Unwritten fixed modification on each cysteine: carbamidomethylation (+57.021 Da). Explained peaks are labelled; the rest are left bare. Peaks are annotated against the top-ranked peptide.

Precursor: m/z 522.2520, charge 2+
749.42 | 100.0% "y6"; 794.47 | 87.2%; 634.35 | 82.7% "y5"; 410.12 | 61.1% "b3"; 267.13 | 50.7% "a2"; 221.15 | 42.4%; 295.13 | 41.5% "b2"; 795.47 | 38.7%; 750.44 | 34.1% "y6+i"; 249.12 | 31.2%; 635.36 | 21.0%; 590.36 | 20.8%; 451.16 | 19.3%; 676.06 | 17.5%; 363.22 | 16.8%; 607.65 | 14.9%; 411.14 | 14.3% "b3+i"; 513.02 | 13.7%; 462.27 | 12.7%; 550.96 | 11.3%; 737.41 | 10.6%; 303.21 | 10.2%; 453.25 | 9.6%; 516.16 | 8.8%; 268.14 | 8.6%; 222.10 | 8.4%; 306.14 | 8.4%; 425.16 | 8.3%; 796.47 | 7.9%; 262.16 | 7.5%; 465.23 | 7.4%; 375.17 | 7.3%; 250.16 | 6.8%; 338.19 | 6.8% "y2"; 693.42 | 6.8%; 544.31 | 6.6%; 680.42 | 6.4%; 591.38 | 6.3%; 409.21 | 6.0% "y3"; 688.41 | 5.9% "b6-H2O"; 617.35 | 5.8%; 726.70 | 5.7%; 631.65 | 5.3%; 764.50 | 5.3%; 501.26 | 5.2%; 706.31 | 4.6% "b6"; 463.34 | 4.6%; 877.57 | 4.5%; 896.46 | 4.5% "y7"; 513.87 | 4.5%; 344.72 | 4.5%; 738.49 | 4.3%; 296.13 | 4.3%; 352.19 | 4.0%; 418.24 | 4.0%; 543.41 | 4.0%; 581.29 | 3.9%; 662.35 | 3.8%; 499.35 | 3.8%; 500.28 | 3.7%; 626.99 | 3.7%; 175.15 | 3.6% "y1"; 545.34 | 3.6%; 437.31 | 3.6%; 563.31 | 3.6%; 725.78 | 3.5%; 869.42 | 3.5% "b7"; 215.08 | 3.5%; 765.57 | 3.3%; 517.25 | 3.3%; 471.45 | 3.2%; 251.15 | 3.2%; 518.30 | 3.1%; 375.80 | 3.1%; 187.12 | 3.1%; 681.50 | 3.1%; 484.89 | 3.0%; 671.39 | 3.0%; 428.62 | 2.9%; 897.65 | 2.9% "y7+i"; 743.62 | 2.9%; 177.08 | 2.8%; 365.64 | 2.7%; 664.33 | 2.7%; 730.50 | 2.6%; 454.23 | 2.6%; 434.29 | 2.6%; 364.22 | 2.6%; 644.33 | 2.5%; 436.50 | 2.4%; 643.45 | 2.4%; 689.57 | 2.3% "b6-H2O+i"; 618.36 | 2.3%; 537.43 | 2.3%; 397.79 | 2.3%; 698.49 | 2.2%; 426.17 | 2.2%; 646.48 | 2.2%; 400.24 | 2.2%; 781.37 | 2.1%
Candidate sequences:
1) FFDPQAYR, almost certain
Modified residues: none
Formula: C50H66N12O13
Calculated monoisotopic mass: 1042.4872 Da
Precursor mass error: +2.1 ppm
Intensity explained: 39%
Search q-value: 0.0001
Precursor neutral mass: 1042.489 Da

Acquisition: Organism of origin: Cutibacterium granulosum DSM 20700. Proteins were subjected to digestion with trypsin. Instrument used: Orbitrap Fusion Lumos. Fragmentation used: CID. MS2 resolution: low (0.5 m/z tolerance).